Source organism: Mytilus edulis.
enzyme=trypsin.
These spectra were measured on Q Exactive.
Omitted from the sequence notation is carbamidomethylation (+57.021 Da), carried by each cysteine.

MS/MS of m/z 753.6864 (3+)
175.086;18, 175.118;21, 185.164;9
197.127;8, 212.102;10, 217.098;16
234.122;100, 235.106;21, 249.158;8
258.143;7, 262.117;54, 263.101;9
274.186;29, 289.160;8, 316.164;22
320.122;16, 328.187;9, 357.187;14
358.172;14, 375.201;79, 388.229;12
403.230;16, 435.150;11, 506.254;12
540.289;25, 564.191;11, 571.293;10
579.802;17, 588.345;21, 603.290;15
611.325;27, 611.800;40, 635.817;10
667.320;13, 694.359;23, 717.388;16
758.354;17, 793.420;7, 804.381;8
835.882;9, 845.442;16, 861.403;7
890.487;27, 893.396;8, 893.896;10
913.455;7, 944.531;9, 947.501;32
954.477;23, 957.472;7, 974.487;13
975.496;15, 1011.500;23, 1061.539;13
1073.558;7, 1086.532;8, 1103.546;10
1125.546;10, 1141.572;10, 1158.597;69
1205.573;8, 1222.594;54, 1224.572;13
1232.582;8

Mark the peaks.
234.122 a2, 375.201 b3, 1158.597 y11-CH4SO, 262.117 b2, 1222.594 y11, 611.800 y11^2, 947.501 y9-CH4SO, 274.186 y2, 611.325 y5, 540.289 y4, 1011.500 y9, 694.359 y6-CH4SO, 954.477 y8, 175.118 y1, 235.106 int. DF-CO, 758.354 y6, 579.802 y11-CH4SO^2, 320.122 int. DFG, 403.230 y3, 603.290 y11-NH3^2, 358.172 b3-NH3, 357.187 b3-H2O, 1061.539 y10-CH4SO, 667.320 y12-H2O^2, 506.254 y9^2, 435.150 int. DFGD, 212.102 int. PN, 1125.546 y10, 893.896 y16^2 isotope, 835.882 y15^2, 263.101 int. DF, 328.187 int. LVD, 1205.573 y11-NH3, 893.396 y16^2, 197.127 int. PV

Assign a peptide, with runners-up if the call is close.
NFLVDFGDEPNGPVM[Oxidation]AHEVR (confidence 99%)

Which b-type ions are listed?
b2 and b3.

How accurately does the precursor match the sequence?
Compared with the calculated m/z (753.6881), the error amounts to -2.3 ppm.

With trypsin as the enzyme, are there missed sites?
It has none.

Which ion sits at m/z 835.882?
The ion observed at m/z 835.882 is y15^2. It represents the last 15 residues (FGDEPNGPVMAHEVR), charge 2+.